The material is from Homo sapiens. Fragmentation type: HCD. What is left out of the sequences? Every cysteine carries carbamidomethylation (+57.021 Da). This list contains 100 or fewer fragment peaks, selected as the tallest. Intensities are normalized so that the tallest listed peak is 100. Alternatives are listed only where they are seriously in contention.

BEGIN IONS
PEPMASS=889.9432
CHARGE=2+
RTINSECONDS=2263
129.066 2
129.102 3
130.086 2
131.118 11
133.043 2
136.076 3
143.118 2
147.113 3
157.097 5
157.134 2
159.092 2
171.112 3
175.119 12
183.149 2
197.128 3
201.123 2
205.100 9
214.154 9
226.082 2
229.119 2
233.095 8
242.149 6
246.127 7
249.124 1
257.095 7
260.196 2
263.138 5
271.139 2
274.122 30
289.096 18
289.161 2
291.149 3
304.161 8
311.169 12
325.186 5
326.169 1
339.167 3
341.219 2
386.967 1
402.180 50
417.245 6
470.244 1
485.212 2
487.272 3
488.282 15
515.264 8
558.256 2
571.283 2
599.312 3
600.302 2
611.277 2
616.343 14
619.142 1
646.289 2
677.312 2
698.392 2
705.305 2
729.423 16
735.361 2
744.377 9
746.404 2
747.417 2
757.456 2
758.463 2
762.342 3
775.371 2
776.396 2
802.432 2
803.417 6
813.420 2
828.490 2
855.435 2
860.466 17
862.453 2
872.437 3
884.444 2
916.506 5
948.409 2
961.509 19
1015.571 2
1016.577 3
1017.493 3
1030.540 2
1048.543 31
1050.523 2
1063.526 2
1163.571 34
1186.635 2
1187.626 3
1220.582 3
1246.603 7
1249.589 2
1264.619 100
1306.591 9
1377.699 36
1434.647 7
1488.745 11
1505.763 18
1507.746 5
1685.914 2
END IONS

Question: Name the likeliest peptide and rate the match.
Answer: LCQITDSTMLQAIER, high, 99%

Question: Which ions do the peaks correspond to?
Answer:
immonium C(cam) 133.04
y1 175.12
TM-CO internal 205.10
QI-CO internal 214.15
TM internal 233.10
QI internal 242.15
a2 246.13
b2 274.12
CQ internal 289.10
y2 304.16
b3 402.18
y3 417.25
a4 487.27
y4 488.28
b4 515.26
y5-NH3 599.31
y5 616.34
y6 729.42
y13-H2O++ 744.38
y7 860.47
y8 961.51
y9-H2O 1030.54
y9 1048.54
y10 1163.57
y11-H2O 1246.60
y11 1264.62
y12 1377.70
y13-NH3 1488.75
y13 1505.76

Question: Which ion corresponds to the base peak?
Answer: Peak m/z 1264.619 -> y11: the last 11 residues (TDSTMLQAIER), charge 1+.